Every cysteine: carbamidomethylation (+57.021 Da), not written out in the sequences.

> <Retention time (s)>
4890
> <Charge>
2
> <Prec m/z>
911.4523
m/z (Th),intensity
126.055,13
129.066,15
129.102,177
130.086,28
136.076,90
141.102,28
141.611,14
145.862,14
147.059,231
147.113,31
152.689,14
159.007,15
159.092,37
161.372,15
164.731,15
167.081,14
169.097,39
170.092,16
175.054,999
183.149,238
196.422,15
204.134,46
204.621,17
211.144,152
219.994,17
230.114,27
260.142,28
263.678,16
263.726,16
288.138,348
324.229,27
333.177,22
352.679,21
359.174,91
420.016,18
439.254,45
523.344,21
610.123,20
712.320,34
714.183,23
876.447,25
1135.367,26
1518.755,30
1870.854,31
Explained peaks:
175.054 → b1
288.138 → b2
183.149 → int PI-CO
147.059 → a1
129.102 → y1-H2O
211.144 → int PI
359.174 → b3
136.076 → immonium Y
204.134 → y2
439.254 → int PILD
169.097 → int AP
712.320 → y6
147.113 → y1
260.142 → a2
141.102 → int AP-CO
130.086 → y1-NH3
324.229 → int PIL
333.177 → y3
Rank 1: (+43.01)-MIAPILDEIASEYEGK
How sure: possible
Could also be: none
Precursor neutral mass: 1820.890 Da

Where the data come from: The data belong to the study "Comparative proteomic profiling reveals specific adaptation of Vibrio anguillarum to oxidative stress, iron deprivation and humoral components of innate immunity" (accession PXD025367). Taxonomy: Vibrio anguillarum. The study examines how the fish pathogen Vibrio anguillarum adapts its proteome to conditions mimicking vibriosis: growth phase, oxidative stress, iron limitation and exposure to salmon serum (complement). Cell pellets and secretomes were profiled by label-free proteomics. enzyme=trypsin. Acquisition: HCD on Q Exactive.